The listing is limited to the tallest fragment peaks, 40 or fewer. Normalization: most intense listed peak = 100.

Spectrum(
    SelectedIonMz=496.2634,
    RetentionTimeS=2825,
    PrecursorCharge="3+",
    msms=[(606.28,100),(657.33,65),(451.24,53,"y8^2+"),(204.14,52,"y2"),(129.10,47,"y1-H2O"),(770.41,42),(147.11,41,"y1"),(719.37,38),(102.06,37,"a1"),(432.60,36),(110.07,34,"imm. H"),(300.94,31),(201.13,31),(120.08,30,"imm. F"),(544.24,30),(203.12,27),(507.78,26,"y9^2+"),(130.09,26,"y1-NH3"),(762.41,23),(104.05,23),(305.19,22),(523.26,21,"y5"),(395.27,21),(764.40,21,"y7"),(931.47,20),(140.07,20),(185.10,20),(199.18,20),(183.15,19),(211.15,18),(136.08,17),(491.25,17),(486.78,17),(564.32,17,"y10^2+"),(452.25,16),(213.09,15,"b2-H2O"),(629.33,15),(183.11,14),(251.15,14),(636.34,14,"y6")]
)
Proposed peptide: ETELIHQLGFDGK
Match confidence: confident, 99%
Lower-ranked matches: none in contention
Modified residues: none | Mass error: +14.8 ppm | Intensity explained: 38% | Cleavages seen: 8 of 12 | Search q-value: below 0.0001 | Neutral mass: 1485.768 Da | Order not shown by the fragments: E1-E3, G9-D11

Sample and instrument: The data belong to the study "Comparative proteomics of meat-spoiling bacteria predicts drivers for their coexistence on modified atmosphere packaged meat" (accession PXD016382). Sample details: material: bacterial cells; medium: meat simulation medium; time: exponential growth phase. Digestion enzyme: trypsin. Mass spectrometer: Q Exactive HF-X. Fragmentation method: HCD.